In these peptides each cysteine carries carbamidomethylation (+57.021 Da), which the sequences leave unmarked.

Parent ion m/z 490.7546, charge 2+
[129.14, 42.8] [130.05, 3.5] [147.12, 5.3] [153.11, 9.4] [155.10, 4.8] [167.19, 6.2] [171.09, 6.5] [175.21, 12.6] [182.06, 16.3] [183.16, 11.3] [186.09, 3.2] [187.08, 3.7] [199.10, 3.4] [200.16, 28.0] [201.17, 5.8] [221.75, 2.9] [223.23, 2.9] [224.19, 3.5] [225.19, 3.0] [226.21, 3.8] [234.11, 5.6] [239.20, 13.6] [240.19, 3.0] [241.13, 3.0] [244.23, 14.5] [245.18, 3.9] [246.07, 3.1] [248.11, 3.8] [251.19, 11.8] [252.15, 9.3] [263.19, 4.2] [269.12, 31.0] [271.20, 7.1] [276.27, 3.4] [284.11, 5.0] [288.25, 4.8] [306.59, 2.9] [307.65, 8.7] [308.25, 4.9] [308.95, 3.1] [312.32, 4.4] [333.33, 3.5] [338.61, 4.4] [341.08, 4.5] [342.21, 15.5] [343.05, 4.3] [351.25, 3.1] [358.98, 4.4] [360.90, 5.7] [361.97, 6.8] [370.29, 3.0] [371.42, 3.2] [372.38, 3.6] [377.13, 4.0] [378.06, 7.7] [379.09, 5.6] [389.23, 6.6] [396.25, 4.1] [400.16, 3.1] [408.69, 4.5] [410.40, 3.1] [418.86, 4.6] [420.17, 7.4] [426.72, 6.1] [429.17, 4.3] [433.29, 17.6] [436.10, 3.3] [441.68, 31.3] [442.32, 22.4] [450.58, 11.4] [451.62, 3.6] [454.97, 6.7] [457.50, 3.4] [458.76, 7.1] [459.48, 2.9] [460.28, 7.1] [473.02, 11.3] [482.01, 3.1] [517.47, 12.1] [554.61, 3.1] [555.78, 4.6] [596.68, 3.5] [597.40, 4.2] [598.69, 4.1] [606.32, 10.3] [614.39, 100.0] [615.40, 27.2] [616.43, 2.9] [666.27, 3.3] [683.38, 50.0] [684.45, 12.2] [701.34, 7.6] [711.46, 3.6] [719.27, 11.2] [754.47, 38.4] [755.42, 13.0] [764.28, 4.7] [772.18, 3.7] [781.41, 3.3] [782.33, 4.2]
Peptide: KAS(+79.97)PGATLR [very high, 99%]
Precursor mass error: +9.6 ppm; Explained intensity: 46%; Bond coverage: 7 of 8; Protein: Protein SPT2 (SPT2, P06843); Location: 171-179; Protein's organism: Saccharomyces cerevisiae; Order not shown by the fragments: K1-A2
Interpreted peaks:
mz,ion
175.21,y1
182.06,b2-H2O
200.16,b2
269.12,b3-H3PO4
288.25,y2
307.65,y6 2+
342.21,y7-H3PO4 2+
389.23,y3
441.68,parent-H3PO4 2+
460.28,y4
517.47,y5
614.39,y6
615.40,y6 iso1
683.38,y7-H3PO4
684.45,y7-H3PO4 iso1
754.47,y8-H3PO4
755.42,y8-H3PO4 iso1
781.41,y7

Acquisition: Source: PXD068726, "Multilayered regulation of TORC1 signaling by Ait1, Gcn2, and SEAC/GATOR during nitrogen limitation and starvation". Sample source (organism): Saccharomyces cerevisiae. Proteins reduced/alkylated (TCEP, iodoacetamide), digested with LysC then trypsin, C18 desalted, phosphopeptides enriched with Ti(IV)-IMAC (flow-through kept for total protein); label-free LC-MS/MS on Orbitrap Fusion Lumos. Peptides were generated by digestion with trypsin. MS used: Orbitrap Fusion Lumos. Fragments were measured at unit resolution, so match them within 0.5 m/z.